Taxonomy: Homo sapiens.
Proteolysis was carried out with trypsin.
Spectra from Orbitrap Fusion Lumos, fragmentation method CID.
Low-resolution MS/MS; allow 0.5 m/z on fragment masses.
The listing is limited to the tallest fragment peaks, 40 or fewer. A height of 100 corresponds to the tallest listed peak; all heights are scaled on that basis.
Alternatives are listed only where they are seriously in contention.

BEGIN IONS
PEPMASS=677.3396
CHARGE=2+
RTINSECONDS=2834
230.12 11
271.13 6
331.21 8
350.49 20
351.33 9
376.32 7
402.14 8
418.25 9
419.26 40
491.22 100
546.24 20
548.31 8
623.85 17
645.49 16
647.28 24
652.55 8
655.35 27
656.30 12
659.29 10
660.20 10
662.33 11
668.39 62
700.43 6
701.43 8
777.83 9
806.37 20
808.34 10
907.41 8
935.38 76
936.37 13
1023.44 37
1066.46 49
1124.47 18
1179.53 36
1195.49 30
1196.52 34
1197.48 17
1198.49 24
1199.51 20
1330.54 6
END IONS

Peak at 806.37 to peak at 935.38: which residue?
Here the gap is 129.01, a match for glutamate (E) with its residue mass of 129.04.

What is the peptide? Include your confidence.
- (tmt)-TSQEMEMLR (prob. 99%)

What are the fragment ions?
y2-NH3: 271.13
b1: 331.21
y3-NH3: 402.14
b2: 418.25
y3: 419.26
b3: 546.24
y4: 548.31
y5-NH3: 662.33
p-H2O²⁺: 668.39
b5: 806.37
y6: 808.34
a6: 907.41
b6: 935.38
y7: 936.37
y8: 1023.44
b7: 1066.46
b8: 1179.53